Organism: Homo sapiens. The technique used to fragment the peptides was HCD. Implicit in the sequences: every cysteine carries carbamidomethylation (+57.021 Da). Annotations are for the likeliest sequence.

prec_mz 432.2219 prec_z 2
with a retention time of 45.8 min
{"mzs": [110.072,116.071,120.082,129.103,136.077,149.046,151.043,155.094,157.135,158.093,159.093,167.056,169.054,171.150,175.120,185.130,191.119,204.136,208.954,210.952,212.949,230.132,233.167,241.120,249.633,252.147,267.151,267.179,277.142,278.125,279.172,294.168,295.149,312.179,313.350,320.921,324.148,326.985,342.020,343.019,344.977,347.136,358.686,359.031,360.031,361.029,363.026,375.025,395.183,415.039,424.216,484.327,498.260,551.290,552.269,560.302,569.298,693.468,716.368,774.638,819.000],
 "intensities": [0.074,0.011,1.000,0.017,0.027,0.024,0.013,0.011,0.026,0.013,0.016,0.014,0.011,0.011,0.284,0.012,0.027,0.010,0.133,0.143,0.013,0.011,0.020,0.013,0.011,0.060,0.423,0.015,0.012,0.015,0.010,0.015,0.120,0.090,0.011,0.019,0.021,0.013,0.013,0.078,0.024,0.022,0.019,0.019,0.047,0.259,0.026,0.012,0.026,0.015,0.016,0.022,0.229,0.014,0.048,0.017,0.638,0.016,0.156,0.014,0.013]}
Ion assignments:
  120.082 imm. F
  569.298 y4
  267.151 a2
  175.120 y1
  498.260 y3
  716.368 y5
  295.149 b2
  312.179 y2
  110.072 imm. H
  552.269 b4
  395.183 int(AWH)
  324.148 int(WH)
  358.686 y5^2
  159.093 imm. W
  294.168 y2-H2O
  551.290 y4-H2O
  158.093 y1-NH3
First choice: FFAWHR
Chance of being right: 98%
Close rivals: none in contention
Modifications: none
Elemental formula: C44H54N12O7
Monoisotopic mass: 862.4238 Da
Precursor mass error: +6.3 ppm
Bond coverage: 5 of 5
Protein: C-type lectin domain family 11 member A (CLEC11A, Q9Y240)
Stretches of unproven order: none